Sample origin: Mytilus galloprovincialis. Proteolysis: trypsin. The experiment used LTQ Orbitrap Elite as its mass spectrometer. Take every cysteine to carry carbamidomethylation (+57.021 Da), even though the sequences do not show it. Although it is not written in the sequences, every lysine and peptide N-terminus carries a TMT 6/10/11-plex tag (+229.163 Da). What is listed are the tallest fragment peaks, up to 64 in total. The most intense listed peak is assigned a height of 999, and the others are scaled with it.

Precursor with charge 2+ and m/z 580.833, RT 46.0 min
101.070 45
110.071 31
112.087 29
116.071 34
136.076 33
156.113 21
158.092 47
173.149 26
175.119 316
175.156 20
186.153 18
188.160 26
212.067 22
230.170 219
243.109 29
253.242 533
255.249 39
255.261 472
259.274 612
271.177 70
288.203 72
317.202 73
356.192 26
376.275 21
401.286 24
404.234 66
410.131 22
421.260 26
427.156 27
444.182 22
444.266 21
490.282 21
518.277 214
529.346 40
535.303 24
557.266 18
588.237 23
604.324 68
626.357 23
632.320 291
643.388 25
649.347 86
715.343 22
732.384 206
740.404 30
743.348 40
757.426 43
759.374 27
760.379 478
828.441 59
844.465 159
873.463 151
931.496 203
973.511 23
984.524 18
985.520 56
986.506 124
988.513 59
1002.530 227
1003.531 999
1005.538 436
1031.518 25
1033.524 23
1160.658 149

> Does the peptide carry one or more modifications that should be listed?
Nope.

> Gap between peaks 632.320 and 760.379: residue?
Peak-to-peak difference 128.059; matches glutamine (Q), residue mass 128.059.

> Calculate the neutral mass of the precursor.
1159.651 Da [(m/z − 1.00728) × 2].

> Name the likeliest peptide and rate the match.
SSNNQILR (high)

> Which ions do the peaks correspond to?
101.070 (imm Q); 112.087 (imm R-NH3); 158.092 (y1-NH3); 175.119 (y1); 230.170 (cleaved tag); 271.177 (y2-NH3); 288.203 (y2); 317.202 (b1); 356.192 (int(NQI)); 401.286 (y3); 404.234 (b2); 444.182 (int(SNNQ)); 490.282 (a3); 518.277 (b3); 529.346 (y4); 604.324 (a4); 626.357 (y5-NH3); 632.320 (b4); 643.388 (y5); 732.384 (a5); 740.404 (y6-NH3); 743.348 (b5-NH3); 757.426 (y6); 760.379 (b5); 844.465 (y7); 873.463 (b6); 1160.658 (precursor)

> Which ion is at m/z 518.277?
Assignment for m/z 518.277: b3, i.e. the first 3 residues (SSN), charge 1+.

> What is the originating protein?
Hemicentin (MGAL_10B052986, A0A8B6GHQ6), residues 474 to 481 (not unique: other genes encoding it, 2).

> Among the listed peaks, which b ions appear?
b1, b2, b3, b4, b5 and b6.